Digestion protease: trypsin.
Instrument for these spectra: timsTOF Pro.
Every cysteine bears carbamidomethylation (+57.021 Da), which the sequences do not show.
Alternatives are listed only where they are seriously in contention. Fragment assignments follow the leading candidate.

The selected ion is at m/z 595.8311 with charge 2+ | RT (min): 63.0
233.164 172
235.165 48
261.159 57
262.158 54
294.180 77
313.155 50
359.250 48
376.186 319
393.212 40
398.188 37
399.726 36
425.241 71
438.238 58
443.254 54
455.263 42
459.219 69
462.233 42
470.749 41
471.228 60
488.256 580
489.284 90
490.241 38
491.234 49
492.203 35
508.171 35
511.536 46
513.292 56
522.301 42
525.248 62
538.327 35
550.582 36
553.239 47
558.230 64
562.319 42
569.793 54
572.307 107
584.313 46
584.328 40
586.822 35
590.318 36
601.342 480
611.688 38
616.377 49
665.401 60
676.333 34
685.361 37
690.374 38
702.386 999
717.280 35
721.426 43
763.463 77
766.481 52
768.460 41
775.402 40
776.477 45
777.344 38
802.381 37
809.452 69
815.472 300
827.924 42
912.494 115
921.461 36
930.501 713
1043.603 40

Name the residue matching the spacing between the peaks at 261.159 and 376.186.
Difference 115.027, in line with aspartate (D) (residue mass 115.027).

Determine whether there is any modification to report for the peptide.
No.

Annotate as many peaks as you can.
y4 at 488.256 | y5 +L at 601.342 | y6 +T at 702.386 | y7 +L at 815.472 | y8 +D at 930.501 | y9²⁺ +I at 522.301 | b2 +FI at 261.159 | b3 +D at 376.186 | b5 +LT at 590.318 | y4-NH3 at 471.228 | y5-NH3 at 584.313 | y6-NH3 at 685.361 | y7-NH3²⁺ at 399.726 | y8-H2O at 912.494 | y9-H2O²⁺ at 513.292 | b5-H2O at 572.307 | a2 at 233.164 | prec-H2O²⁺ at 586.822

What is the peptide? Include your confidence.
FIDLTLGQQR [0.99]

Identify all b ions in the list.
b2, b3 and b5.

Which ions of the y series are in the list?
y4, y5, y6, y7, y8 and y9.